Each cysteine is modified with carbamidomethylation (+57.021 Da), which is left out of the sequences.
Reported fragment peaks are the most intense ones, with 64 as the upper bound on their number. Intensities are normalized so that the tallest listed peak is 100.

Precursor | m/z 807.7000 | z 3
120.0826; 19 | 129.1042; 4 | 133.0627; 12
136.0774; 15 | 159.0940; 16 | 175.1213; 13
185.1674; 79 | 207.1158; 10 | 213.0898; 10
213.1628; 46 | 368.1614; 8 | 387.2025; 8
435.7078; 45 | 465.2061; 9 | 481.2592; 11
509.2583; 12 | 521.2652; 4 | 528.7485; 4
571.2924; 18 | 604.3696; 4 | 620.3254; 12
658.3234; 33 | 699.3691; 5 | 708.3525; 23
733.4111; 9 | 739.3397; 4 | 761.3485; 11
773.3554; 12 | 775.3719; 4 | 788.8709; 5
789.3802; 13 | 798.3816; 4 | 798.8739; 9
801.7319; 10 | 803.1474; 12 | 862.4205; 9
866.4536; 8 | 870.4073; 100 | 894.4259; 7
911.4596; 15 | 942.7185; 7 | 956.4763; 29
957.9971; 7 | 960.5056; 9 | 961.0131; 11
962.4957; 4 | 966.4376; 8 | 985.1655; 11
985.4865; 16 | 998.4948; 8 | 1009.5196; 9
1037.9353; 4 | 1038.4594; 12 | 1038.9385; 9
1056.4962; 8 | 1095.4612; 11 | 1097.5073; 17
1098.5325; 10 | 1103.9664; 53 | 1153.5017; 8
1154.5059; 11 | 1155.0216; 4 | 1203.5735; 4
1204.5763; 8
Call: ALCTAHEKFCFWPDSPSPDR (90%)
Modifications: only the fixed ones; Molecular formula: C107H153N29O32S2; Theoretical neutral mass: 2420.0678 Da; Error: +4.3 ppm; Intensity explained: 32%; Taxon: Homo sapiens; Neutral mass: 2420.078 Da; Order not fixed by the main ion series: A1-K8, F9-F11, P16-S17, P18-D19
Peak labels:
120.0826; 19 <imm. F> | 129.1042; 4 <unknown> | 133.0627; 12 <unknown>
136.0774; 15 <unknown> | 159.0940; 16 <imm. W> | 175.1213; 13 <y1>
185.1674; 79 <unknown> | 207.1158; 10 <unknown> | 213.0898; 10 <unknown>
213.1628; 46 <unknown> | 368.1614; 8 <unknown> | 387.2025; 8 <y3>
435.7078; 45 <y8(2+)> | 465.2061; 9 <unknown> | 481.2592; 11 <unknown>
509.2583; 12 <unknown> | 521.2652; 4 <unknown> | 528.7485; 4 <y9(2+)>
571.2924; 18 <y5> | 604.3696; 4 <unknown> | 620.3254; 12 <unknown>
658.3234; 33 <y6> | 699.3691; 5 <unknown> | 708.3525; 23 <unknown>
733.4111; 9 <unknown> | 739.3397; 4 <unknown> | 761.3485; 11 <unknown>
773.3554; 12 <y7> | 775.3719; 4 <unknown> | 788.8709; 5 <unknown>
789.3802; 13 <unknown> | 798.3816; 4 <unknown> | 798.8739; 9 <unknown>
801.7319; 10 <unknown> | 803.1474; 12 <unknown> | 862.4205; 9 <unknown>
866.4536; 8 <unknown> | 870.4073; 100 <y8> | 894.4259; 7 <b8-17>
911.4596; 15 <b8> | 942.7185; 7 <unknown> | 956.4763; 29 <unknown>
957.9971; 7 <unknown> | 960.5056; 9 <unknown> | 961.0131; 11 <unknown>
962.4957; 4 <unknown> | 966.4376; 8 <unknown> | 985.1655; 11 <unknown>
985.4865; 16 <unknown> | 998.4948; 8 <unknown> | 1009.5196; 9 <unknown>
1037.9353; 4 <unknown> | 1038.4594; 12 <unknown> | 1038.9385; 9 <unknown>
1056.4962; 8 <y9> | 1095.4612; 11 <unknown> | 1097.5073; 17 <unknown>
1098.5325; 10 <unknown> | 1103.9664; 53 <unknown> | 1153.5017; 8 <unknown>
1154.5059; 11 <unknown> | 1155.0216; 4 <unknown> | 1203.5735; 4 <unknown>
1204.5763; 8 <unknown>

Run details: The sample comes from Homo sapiens. Digestion was done with trypsin. The method of fragmentation was HCD.